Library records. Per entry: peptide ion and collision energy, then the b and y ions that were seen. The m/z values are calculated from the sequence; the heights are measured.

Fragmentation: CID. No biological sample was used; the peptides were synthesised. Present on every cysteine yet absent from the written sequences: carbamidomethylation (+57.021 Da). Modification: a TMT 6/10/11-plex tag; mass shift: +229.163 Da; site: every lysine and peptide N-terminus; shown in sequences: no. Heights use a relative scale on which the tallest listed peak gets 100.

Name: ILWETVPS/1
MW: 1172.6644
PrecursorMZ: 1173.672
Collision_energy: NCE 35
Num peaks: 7
456.338 3 b2
642.418 4 b3
771.460 11 b4
831.425 1 y7
872.508 26 b5
971.576 100 b6
1068.629 1 b7

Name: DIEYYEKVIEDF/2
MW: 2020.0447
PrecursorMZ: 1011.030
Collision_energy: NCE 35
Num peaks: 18
345.197 7 b1
458.281 5 b2
587.324 15 b3
700.379 36 b7++
750.387 32 b4
806.455 41 b9++
870.977 30 b10++
913.450 6 b5
928.490 100 b11++
979.566 6 y6
1042.493 12 b6
1108.609 5 y7
1271.672 7 y8
1399.751 3 b7
1434.735 8 y9
1498.819 2 b8
1563.778 4 y10
1676.862 4 y11

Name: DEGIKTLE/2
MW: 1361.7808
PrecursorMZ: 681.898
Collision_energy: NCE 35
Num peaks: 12
345.197 82 b1
474.240 13 b2
501.305 18 b5++
531.261 4 b3
551.829 20 b6++
608.371 60 b7++
644.345 8 b4
719.450 12 y4
832.534 3 y5
889.556 20 y6
1001.603 7 b5
1018.598 100 y7

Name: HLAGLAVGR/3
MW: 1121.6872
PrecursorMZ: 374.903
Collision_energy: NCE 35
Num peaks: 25
175.119 3 y1
184.118 1 b1++
201.627 3 y4++
232.140 19 y2
240.660 47 b2++
258.169 6 y5++
276.179 82 b3++
286.679 3 y6++
304.690 49 b4++
322.198 3 y7++
331.209 54 y3
361.232 65 b5++
367.229 41 b1
396.750 44 b6++
402.246 100 y4
446.284 6 b7++
474.795 2 b8++
480.313 25 b2
515.330 10 y5
551.350 12 b3
572.352 83 y6
608.372 31 b4
643.389 10 y7
721.456 5 b5
792.493 1 b6

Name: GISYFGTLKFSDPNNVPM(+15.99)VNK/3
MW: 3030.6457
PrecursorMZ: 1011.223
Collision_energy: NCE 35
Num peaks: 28
376.276 5 y1
400.276 2 b2
490.319 4 y2
650.371 2 b4
713.429 5 b9++
786.963 7 b10++
797.440 2 b5
830.479 7 b11++
833.475 26 y5
887.993 100 b12++
932.544 5 y6
955.509 4 b7
982.537 4 y13++
993.540 9 b14++
1050.562 16 b15++
1068.593 2 b8
1100.096 53 b16++
1118.114 4 y16++
1191.648 2 y17++
1222.140 2 b18++
1257.682 44 y9
1271.674 4 b19++
1273.180 2 y18++
1316.696 2 y19++
1328.696 4 b20++
1372.709 2 y10
1425.851 2 b9
1774.978 4 b12

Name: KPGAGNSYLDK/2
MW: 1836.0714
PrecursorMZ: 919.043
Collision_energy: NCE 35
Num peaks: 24
376.276 36 y1
484.766 1 y6++
491.303 7 y2
587.428 72 b1
604.387 5 y3
625.833 1 y10++
673.895 2 b9++
684.481 1 b2
731.409 19 b10++
741.502 1 b3
767.450 6 y4
812.539 6 b4
854.482 6 y5
869.561 9 b5
968.525 2 y6
983.604 3 b6
1025.547 4 y7
1070.636 2 b7
1096.584 3 y8
1153.605 2 y9
1233.699 10 b8
1250.658 100 y10
1346.783 4 b9
1461.810 36 b10

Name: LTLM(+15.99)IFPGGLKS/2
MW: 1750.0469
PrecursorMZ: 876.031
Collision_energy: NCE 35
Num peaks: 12
444.302 15 b2
463.308 8 y2
557.386 31 b3
690.435 8 y5
704.421 23 b4
787.488 100 y6
817.505 31 b5
823.509 54 b11++
934.556 46 y7
964.574 38 b6
1047.640 23 y8
1194.675 15 y9

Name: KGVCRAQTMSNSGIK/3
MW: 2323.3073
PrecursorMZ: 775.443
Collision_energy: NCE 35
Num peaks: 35
372.263 3 b3++
376.276 43 y1
417.748 1 y6++
489.360 7 y2
530.328 24 b5++
546.381 20 y3
565.847 9 b6++
587.428 24 b1
629.876 13 b7++
633.413 24 y4
644.450 8 b2
680.400 45 b8++
711.390 28 y11++
743.518 100 b3
745.920 21 b9++
747.456 25 y5
789.436 10 b10++
791.406 4 y12++
834.488 29 y6
840.940 4 y13++
846.458 32 b11++
869.451 40 y14++
889.974 14 b12++
918.485 46 b13++
965.529 15 y7
975.027 61 b14++
1059.650 6 b5
1066.576 28 y8
1194.635 5 y9
1258.745 1 b7
1265.672 10 y10
1359.793 2 b8
1577.866 2 b10
1581.804 1 y12
1949.046 2 b14

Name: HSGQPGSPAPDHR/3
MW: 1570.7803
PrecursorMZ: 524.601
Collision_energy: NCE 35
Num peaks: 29
175.119 6 y1
214.106 1 y3++
256.145 1 b3++
262.632 2 y4++
312.178 100 y2
320.174 17 b4++
346.677 21 y6++
367.229 3 b1
368.701 2 b5++
390.193 5 y7++
397.211 13 b6++
418.704 3 y8++
427.205 7 y3
440.727 35 b7++
467.230 48 y9++
489.254 5 b8++
511.283 6 b3
524.258 1 y4
595.295 4 y5
603.286 1 y12++
630.812 18 b11++
639.341 57 b4
692.347 44 y6
699.342 2 b12++
779.379 5 y7
793.415 3 b6
836.401 2 y8
880.447 11 b7
933.454 5 y9